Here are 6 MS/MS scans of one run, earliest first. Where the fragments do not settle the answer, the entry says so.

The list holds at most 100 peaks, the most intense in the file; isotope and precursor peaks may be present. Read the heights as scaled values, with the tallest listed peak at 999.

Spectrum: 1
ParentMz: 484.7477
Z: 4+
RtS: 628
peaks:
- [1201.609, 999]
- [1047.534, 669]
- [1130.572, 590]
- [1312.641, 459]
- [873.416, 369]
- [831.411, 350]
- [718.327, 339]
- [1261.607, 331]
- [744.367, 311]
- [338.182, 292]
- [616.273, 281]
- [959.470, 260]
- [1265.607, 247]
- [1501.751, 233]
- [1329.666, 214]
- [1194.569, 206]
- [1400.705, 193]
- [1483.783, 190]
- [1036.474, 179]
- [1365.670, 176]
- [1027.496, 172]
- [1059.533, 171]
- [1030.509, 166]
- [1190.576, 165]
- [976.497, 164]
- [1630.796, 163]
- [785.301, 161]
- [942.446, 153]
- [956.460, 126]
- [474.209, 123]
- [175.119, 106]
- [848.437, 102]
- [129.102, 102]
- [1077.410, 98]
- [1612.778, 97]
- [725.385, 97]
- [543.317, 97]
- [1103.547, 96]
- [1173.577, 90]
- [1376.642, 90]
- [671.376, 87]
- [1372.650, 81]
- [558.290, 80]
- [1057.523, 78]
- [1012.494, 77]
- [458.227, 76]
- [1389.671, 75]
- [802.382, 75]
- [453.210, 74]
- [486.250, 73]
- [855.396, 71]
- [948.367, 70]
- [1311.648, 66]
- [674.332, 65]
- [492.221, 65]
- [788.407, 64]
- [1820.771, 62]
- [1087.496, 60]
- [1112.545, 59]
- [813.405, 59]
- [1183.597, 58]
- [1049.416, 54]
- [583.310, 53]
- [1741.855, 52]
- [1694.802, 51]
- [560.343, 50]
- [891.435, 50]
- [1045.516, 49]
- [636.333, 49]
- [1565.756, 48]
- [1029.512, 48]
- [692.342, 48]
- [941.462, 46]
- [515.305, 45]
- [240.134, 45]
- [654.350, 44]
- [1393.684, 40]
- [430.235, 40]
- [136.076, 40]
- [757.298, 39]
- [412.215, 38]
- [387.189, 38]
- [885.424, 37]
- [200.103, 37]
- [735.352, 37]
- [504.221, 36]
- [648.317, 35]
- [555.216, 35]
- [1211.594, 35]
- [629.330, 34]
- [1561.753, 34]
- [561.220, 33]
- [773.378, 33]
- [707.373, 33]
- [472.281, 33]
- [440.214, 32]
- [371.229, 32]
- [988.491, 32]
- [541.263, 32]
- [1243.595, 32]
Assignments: [(175.119, "y1 +R"), (492.221, "y3 +W[Oxidation]D"), (648.317, "y4 +R"), (735.352, "y5 +S"), (848.437, "y6 +L"), (976.497, "y7 +Q"), (1047.534, "y8 +A"), (1194.569, "y9 +M[Oxidation]"), (1265.607, "y10 +A"), (1393.684, "y11 +Q"), (1565.756, "y13 +TA"), (1694.802, "y14 +E"), (371.229, "b3 +IKE"), (472.281, "b4 +T"), (543.317, "b5 +A"), (671.376, "b6 +Q"), (1201.609, "b11"), (474.209, "y3-H2O"), (718.327, "y5-NH3"), (831.411, "y6-NH3"), (959.470, "y7-NH3"), (1029.512, "y8-H2O"), (1030.509, "y8-NH3"), (1130.572, "y9-CH4SO"), (1329.666, "y11-CH4SO"), (1376.642, "y11-NH3"), (1400.705, "y12-CH4SO"), (1501.751, "y13-CH4SO"), (1630.796, "y14-CH4SO"), (654.350, "b6-NH3"), (725.385, "b7-NH3"), (1183.597, "b11-H2O")]
Best match: IKETAQAM[Oxidation]AQLSRW[Oxidation]DR (likely)
Observed mass: 1934.962 Da

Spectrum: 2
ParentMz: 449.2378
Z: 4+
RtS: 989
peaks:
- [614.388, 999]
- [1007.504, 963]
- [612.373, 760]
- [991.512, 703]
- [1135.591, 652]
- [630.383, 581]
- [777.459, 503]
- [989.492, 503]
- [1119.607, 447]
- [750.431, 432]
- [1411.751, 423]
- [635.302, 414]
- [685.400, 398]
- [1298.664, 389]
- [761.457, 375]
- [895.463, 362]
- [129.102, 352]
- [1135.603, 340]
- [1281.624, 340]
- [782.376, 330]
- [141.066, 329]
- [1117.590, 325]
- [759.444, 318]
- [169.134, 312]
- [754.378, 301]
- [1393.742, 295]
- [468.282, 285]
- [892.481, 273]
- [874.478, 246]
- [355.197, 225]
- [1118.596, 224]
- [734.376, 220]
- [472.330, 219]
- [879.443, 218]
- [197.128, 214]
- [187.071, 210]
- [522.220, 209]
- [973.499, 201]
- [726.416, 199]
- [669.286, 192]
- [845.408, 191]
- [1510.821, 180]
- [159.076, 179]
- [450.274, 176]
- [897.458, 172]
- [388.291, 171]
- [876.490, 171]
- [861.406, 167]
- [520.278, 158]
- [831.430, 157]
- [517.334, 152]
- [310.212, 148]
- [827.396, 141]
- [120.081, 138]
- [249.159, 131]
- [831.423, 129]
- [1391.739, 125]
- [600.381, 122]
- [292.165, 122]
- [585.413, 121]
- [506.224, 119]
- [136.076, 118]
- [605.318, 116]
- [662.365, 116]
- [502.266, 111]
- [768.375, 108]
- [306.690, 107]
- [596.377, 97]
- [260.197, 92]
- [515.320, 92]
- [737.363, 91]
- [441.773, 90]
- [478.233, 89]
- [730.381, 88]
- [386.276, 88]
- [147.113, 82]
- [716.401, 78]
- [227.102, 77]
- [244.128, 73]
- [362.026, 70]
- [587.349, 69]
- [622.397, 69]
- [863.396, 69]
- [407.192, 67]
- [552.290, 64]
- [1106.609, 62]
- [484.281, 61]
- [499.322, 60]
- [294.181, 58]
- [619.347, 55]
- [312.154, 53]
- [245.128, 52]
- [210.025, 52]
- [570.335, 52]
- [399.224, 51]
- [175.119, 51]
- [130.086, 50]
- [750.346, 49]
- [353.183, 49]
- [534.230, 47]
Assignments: [(147.113, "y1 +K"), (260.197, "y2 +L"), (388.291, "y3 +K"), (517.334, "y4 +E"), (614.388, "y5 +P"), (761.457, "y6 +F"), (876.490, "y7 +D"), (991.512, "y8 +D"), (1119.607, "y9 +K"), (187.071, "b2 +AD"), (129.102, "y1-H2O"), (130.086, "y1-NH3"), (499.322, "y4-H2O"), (596.377, "y5-H2O"), (973.499, "y8-H2O"), (159.076, "a2"), (355.197, "int PEK"), (407.192, "int YKD"), (468.282, "int PEKL"), (502.266, "int FPEK"), (506.224, "int KDDF"), (520.278, "int LYKD"), (522.220, "int YKDD"), (120.081, "immonium F"), (136.076, "immonium Y")]
Best match: ADP[Oxidation]VLYKDDFPEKLK (toss-up); ADPVLYKDDFP[Oxidation]EKLK (long shot)
Too few site-determining ions to place the modification firmly.
Observed mass: 1792.922 Da

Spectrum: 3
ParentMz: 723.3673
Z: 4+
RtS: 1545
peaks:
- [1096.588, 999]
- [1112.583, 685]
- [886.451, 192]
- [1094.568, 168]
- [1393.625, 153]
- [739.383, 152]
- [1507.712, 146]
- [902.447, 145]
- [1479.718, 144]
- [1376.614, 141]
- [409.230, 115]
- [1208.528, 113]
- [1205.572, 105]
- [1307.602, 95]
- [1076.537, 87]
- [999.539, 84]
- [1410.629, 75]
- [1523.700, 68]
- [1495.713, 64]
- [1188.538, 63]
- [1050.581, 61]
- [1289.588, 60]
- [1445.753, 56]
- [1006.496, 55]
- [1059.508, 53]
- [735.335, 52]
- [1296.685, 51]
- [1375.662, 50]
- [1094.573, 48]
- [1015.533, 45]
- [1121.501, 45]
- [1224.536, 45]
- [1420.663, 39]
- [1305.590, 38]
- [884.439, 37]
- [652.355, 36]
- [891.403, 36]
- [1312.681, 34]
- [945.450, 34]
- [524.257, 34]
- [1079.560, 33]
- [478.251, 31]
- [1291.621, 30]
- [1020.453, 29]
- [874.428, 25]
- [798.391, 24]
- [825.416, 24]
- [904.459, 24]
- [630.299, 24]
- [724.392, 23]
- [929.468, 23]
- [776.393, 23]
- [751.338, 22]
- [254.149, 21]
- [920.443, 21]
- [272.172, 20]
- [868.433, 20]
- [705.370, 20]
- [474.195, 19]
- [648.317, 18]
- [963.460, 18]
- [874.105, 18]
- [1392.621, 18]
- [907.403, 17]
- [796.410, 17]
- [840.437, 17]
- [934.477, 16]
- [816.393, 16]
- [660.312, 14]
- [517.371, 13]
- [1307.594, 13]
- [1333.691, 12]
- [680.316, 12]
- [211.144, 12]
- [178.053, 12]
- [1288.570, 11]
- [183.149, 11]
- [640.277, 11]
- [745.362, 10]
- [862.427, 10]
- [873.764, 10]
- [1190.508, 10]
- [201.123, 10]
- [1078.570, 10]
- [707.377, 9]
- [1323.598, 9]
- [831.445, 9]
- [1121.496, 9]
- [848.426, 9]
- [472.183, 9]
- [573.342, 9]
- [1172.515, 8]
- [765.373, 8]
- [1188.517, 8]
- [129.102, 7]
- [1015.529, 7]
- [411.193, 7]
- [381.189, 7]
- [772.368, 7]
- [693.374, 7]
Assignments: [(272.172, "y2 +PR"), (409.230, "y3 +H"), (524.257, "y4 +D"), (652.355, "y5 +K"), (739.383, "y6 +S"), (886.451, "y7 +F"), (999.539, "y8 +L"), (1096.588, "y9 +P"), (1094.568, "y18^2+"), (1006.496, "b9"), (1076.537, "b19^2+"), (873.764, "b23^3+"), (868.433, "y7-H2O"), (1078.570, "y9-H2O"), (1079.560, "y9-NH3"), (934.477, "y16-NH3^2+"), (254.149, "b3-H2O"), (381.189, "int KDH"), (573.342, "int PLFSK"), (874.105, "b23^3+ M+1")]
Best match: ASISTENFRP[Oxidation]NFDVSIPLFSKDHPR (long shot); ASISTENFRPNFDVSIP[Oxidation]LFSKDHPR (long shot)
Too few site-determining ions to place the modification firmly.
Observed mass: 2889.440 Da

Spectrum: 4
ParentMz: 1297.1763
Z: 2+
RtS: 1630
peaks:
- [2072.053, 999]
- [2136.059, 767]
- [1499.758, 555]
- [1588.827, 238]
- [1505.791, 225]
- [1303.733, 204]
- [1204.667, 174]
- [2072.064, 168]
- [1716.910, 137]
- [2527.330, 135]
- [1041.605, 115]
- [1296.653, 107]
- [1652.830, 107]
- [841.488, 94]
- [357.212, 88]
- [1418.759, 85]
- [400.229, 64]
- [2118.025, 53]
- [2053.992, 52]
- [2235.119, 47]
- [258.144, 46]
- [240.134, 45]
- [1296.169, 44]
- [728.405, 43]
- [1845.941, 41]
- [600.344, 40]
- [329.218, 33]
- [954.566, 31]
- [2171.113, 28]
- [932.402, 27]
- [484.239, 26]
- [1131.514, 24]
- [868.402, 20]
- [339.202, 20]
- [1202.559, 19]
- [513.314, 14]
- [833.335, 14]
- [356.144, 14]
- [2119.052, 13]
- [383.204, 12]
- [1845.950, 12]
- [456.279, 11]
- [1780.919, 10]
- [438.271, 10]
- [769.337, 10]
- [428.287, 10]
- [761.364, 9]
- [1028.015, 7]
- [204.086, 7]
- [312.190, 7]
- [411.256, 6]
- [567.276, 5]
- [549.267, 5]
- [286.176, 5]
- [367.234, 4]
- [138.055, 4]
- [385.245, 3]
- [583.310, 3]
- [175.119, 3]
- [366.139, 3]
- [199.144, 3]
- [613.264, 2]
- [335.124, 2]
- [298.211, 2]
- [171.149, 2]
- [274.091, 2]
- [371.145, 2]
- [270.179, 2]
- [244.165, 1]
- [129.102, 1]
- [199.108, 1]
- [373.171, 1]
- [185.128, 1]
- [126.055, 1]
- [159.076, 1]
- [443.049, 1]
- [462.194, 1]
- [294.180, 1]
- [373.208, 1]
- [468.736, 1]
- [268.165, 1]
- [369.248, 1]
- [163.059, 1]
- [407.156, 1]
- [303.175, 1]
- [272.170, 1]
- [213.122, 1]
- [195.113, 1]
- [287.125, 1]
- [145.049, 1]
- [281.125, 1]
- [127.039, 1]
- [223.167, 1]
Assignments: [(175.119, "y1 +R"), (303.175, "y2 +Q"), (400.229, "y3 +P"), (513.314, "y4 +I"), (600.344, "y5 +S"), (728.405, "y6 +Q"), (841.488, "y7 +L"), (954.566, "y8 +I"), (1041.605, "y9 +S"), (1204.667, "y10 +Y"), (1303.733, "y11 +V"), (1418.759, "y12 +D"), (1505.791, "y13 +S"), (1652.830, "y14 +M[Oxidation]"), (1780.919, "y15 +K"), (2136.059, "y18 +PEE"), (2235.119, "y19 +V"), (159.076, "b2 +AS"), (258.144, "b3 +V"), (357.212, "b4 +V"), (456.279, "b5 +V"), (383.204, "y3-NH3"), (1588.827, "y14-CH4SO"), (2072.064, "y18-CH4SO"), (240.134, "b3-H2O"), (339.202, "b4-H2O"), (438.271, "b5-H2O"), (1845.941, "b17-H2O"), (329.218, "a4"), (428.287, "a5"), (1296.169, "parent^2+"), (171.149, "int VV-CO"), (199.144, "int VV"), (268.165, "int SVV-H2O"), (286.176, "int SVV"), (298.211, "int VVV"), (356.144, "int PEE"), (385.245, "int SVVV"), (484.239, "int PEEK")]
Best match: ASVVVPEEKM[Oxidation]SDVYSILQSIPQR selected as M+2 (near certain)
PTMs: oxidation on M10; Theoretical neutral mass: 2590.3313 Da; Share of listed intensity explained: 55%; Cleavages seen: 19 of 22; Organism: Homo sapiens; Observed mass: 2592.338 Da (M+2 peak)

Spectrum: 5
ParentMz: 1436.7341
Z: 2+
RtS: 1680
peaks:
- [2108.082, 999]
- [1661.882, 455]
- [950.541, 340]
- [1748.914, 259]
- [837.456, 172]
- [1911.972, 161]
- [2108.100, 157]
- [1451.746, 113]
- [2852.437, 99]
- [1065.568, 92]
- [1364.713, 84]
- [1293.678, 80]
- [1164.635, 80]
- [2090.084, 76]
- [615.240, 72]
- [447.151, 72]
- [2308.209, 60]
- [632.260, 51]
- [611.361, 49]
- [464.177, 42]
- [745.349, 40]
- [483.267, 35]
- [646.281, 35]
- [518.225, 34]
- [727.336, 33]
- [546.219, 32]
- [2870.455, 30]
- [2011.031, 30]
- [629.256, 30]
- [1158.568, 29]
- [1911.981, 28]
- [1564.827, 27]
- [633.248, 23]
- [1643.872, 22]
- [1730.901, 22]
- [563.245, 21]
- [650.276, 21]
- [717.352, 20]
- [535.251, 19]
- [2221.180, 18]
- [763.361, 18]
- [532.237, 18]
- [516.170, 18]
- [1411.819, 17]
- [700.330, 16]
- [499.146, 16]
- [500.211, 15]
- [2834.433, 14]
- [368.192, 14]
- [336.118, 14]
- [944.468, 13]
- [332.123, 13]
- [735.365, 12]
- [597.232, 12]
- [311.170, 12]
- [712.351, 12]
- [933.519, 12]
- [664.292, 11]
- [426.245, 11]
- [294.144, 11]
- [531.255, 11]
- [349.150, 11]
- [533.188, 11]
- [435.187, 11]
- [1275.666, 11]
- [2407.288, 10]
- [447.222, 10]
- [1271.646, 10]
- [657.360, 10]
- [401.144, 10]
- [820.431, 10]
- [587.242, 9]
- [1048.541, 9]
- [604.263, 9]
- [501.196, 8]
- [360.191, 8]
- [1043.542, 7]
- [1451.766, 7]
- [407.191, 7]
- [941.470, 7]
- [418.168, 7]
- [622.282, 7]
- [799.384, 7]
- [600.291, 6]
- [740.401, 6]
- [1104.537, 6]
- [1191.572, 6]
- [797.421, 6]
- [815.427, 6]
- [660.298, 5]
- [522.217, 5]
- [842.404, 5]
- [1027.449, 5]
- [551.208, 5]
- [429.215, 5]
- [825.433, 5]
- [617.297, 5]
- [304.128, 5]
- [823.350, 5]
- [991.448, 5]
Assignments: [(426.245, "y4"), (483.267, "y5 +G"), (611.361, "y6 +K"), (740.401, "y7 +E"), (837.456, "y8 +P"), (950.541, "y9 +L"), (1065.568, "y10 +D"), (1164.635, "y11 +V"), (1293.678, "y12 +E"), (1364.713, "y13 +A"), (1451.746, "y14 +S"), (1564.827, "y15 +L"), (1661.882, "y16 +P"), (1748.914, "y17 +S"), (1911.981, "y18 +Y"), (2011.031, "y19 +V"), (2108.100, "y20 +P"), (2221.180, "y21 +I"), (2308.209, "y22 +S"), (2407.288, "y23 +V"), (349.150, "b3 +QGY"), (464.177, "b4 +D"), (563.245, "b5 +V"), (650.276, "b6 +S"), (763.361, "b7 +I"), (1271.646, "b24^2+"), (820.431, "y8-NH3"), (933.519, "y9-NH3"), (1048.541, "y10-NH3"), (1275.666, "y12-H2O"), (1643.872, "y16-H2O"), (1730.901, "y17-H2O"), (2090.084, "y20-H2O"), (332.123, "b3-NH3"), (447.151, "b4-NH3"), (546.219, "b5-NH3"), (632.260, "b6-H2O"), (633.248, "b6-NH3"), (745.349, "b7-H2O"), (842.404, "b8-H2O"), (941.470, "b9-H2O"), (1104.537, "b10-H2O"), (1191.572, "b11-H2O"), (535.251, "a5"), (622.282, "a6"), (735.365, "a7"), (2870.455, "parent"), (336.118, "int GYD"), (360.191, "int PVY"), (435.187, "int GYDV"), (447.222, "int PVYS"), (657.360, "int PVYSPL")]
Best match: QGYDVSIPVYSPLSAEVDLPEKGPGPR selected as M+2 (near certain)
PTMs: none; Theoretical neutral mass: 2869.4498 Da; Share of listed intensity explained: 60%; Cleavages seen: 22 of 26; Organism: Homo sapiens; Observed mass: 2871.454 Da (M+2 peak)

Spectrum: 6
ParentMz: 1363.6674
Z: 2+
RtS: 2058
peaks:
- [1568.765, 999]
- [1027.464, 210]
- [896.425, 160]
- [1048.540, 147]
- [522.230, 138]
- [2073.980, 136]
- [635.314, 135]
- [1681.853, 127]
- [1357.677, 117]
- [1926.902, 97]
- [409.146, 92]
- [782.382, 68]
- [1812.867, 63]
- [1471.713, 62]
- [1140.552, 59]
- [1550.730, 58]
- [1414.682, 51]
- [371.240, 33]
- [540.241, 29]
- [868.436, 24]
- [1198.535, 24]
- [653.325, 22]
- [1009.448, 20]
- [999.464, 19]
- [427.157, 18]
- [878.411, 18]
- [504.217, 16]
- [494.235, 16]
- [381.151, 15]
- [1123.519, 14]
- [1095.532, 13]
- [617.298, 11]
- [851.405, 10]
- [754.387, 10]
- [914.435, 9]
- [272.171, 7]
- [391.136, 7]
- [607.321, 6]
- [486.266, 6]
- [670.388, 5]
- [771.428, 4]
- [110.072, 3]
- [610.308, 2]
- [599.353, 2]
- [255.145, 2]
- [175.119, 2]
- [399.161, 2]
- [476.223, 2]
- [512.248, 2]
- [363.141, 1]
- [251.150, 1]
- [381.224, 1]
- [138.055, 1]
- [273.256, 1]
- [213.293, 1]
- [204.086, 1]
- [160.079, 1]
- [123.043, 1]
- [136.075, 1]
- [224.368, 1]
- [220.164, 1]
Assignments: [(175.119, "y1 +R"), (272.171, "y2 +P"), (371.240, "y3 +V"), (486.266, "y4 +D"), (599.353, "y5 +L"), (670.388, "y6 +A"), (771.428, "y7 +T"), (1048.540, "y9 +YN"), (1357.677, "y12 +PPD"), (1414.682, "y13 +G"), (1471.713, "y14 +G"), (1568.765, "y15 +P"), (1681.853, "y16 +L"), (1812.867, "y17 +M"), (1926.902, "y18 +N"), (2073.980, "y19 +F"), (255.145, "y2-NH3"), (868.436, "y8-NH3"), (1550.730, "y15-H2O"), (409.146, "b4-NH3"), (522.230, "b5-NH3"), (635.314, "b6-NH3"), (782.382, "b7-NH3"), (896.425, "b8-NH3"), (1027.464, "b9-NH3"), (1140.552, "b10-NH3"), (110.072, "immonium H"), (136.075, "immonium Y")]
Best match: GTNH[Oxidation]LLFNMLPGGPPDYNTALDVPR selected as M+1 (very likely)
PTMs: oxidation on H4; Theoretical neutral mass: 2724.3330 Da; Share of listed intensity explained: 91%; Cleavages seen: 16 of 24; Organism: Homo sapiens; Observed mass: 2725.320 Da (M+1 peak)

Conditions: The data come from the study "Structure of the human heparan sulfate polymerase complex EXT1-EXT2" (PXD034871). The sample comes from Homo sapiens. Quality control of a purified recombinant human EXT1-EXT2 heparan sulfate polymerase complex, secreted from FreeStyle 293-F cells, before cryo-EM structure determination. A single proteomic run of the purified protein was made to confirm its composition. Digestion: trypsin. What were the spectra measured on? Q Exactive.